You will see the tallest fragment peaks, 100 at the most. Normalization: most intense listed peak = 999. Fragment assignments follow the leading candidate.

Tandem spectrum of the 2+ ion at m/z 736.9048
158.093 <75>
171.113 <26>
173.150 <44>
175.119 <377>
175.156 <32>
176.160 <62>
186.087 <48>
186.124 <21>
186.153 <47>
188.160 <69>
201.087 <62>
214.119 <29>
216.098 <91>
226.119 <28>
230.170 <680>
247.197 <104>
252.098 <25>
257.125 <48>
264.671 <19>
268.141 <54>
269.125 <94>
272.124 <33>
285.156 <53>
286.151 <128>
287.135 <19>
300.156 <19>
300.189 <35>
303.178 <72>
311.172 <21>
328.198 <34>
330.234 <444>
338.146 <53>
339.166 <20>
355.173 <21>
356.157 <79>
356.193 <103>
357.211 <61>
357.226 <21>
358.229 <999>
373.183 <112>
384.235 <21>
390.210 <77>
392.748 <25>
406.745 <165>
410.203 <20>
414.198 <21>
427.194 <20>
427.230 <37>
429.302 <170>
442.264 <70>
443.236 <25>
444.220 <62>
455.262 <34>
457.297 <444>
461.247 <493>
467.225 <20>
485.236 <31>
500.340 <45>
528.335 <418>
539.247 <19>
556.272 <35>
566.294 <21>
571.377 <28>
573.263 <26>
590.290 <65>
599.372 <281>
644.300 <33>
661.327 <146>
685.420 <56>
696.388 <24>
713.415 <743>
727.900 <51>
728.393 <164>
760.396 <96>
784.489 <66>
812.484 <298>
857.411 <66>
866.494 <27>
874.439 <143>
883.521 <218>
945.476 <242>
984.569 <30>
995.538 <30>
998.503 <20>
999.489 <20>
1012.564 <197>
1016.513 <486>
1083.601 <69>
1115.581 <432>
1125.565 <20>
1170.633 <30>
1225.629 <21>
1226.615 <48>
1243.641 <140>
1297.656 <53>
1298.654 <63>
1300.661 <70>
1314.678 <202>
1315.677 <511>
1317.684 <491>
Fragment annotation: {"175.119": "y1 +R", "303.178": "y2 +Q", "390.210": "y3 +S", "461.247": "y4 +A", "590.290": "y5 +E", "661.327": "y6 +A", "760.396": "y7 +V", "874.439": "y8 +N", "945.476": "y9 +A", "1016.513": "y10 +A", "1115.581": "y11 +V", "358.229": "b1 +[TMT6plex]-Q", "457.297": "b2 +V", "528.335": "b3 +A", "599.372": "b4 +A", "713.415": "b5 +N", "812.484": "b6 +V", "883.521": "b7 +A", "1012.564": "b8 +E", "1083.601": "b9 +A", "1170.633": "b10 +S", "158.093": "y1-17", "286.151": "y2-17", "373.183": "y3-17", "443.236": "y4-18", "444.220": "y4-17", "573.263": "y5-17", "644.300": "y6-17", "857.411": "y8-17", "998.503": "y10-18", "999.489": "y10-17", "696.388": "b5-17", "866.494": "b7-17", "995.538": "b8-17", "330.234": "a1", "429.302": "a2", "500.340": "a3", "571.377": "a4", "685.420": "a5", "784.489": "a6", "984.569": "a8", "727.900": "p-18(2+)", "728.393": "p-17(2+)", "171.113": "internal VA", "186.087": "internal AN", "186.124": "internal NV-28", "201.087": "internal AE", "214.119": "internal NV", "216.098": "internal SQ", "257.125": "internal AAN", "269.125": "internal ASQ-18", "272.124": "internal AEA", "285.156": "internal ANV", "287.135": "internal ASQ", "300.156": "internal VAE", "356.193": "internal VAAN", "414.198": "internal NVAE", "230.170": "intact tag"}
What it could be:
1. [TMT6plex]-QVAANVAEASQR	99%
Calculated mass: 1471.7946 Da
Precursor error: +0.3 ppm
Explained intensity: 76%
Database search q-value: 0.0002
Observed mass: 1471.795 Da
Order taken from the database: none

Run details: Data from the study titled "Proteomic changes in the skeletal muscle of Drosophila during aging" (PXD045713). The sample was prepared from Drosophila melanogaster. Sample details: run type: fraction series; strain: w1118; material: thorax (skeletal muscle), male; mixed conditions: age 1 week and 8 weeks; fraction: 12. Proteins were cut into peptides with trypsin. Spectra from Orbitrap Fusion, fragmentation method HCD.